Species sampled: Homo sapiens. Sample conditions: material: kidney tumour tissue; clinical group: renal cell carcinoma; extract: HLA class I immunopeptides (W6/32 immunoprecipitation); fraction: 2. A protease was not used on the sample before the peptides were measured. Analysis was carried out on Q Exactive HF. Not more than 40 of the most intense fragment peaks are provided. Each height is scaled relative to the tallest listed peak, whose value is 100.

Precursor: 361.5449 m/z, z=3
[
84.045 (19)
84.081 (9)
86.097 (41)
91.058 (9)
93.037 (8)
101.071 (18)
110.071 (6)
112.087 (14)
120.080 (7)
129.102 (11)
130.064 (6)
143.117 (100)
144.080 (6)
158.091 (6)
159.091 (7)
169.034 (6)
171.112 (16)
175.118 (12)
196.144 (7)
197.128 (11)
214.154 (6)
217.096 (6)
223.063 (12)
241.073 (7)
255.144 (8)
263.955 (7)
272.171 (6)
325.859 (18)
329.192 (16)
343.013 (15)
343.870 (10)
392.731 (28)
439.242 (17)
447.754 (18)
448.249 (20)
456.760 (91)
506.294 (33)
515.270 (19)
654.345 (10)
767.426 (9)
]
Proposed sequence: AVQLRWGPR
Reliability: 0.99
Not ruled out: n/a
Mass error: -1.5 ppm; Matched intensity: 70%; Taxon: Homo sapiens; Measured neutral mass: 1081.613 Da
Peak identities: a2 143.12; y7++ 456.76; L/I immonium 86.10; y8++ 506.29; y6++ 392.73; y7-NH3++ 448.25; y4 515.27; Q-NH3 immonium 84.05; Q immonium 101.07; b2 171.11; y3 329.19; R-NH3 immonium 112.09; y1 175.12; y5-NH3 654.35; y6-NH3 767.43; y2-NH3 255.14; W immonium 159.09; y1-NH3 158.09; y2 272.17